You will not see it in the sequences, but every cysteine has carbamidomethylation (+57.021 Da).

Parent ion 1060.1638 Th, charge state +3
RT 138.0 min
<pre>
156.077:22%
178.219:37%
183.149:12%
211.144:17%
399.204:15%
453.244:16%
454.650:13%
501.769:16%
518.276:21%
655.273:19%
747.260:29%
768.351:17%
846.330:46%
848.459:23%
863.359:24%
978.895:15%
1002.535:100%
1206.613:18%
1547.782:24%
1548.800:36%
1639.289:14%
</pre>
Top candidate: ATEGGGEALPSGSECEVPLMGFPGPGLQSPLH (60%)
Observed mass: 3177.470 Da
Interpreted peaks: [(156.077, "y1"), (453.244, "y4"), (848.459, "y8"), (1002.535, "y10"), (501.769, "y10^2"), (1206.613, "y12"), (1547.782, "y15"), (655.273, "b8-H2O"), (768.351, "b9-H2O"), (183.149, "internal LP-CO"), (211.144, "internal LP"), (399.204, "internal PLMG")]

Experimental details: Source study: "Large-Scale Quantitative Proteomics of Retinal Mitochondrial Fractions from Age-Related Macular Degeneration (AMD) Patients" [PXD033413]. The sample originates from Homo sapiens. Recorded for this sample: material: retinal pigment epithelium, organelle-enriched fraction; clinical group: early AMD (Minnesota Grading System stage 2). The protease used was trypsin. Recorded on Orbitrap Fusion Lumos.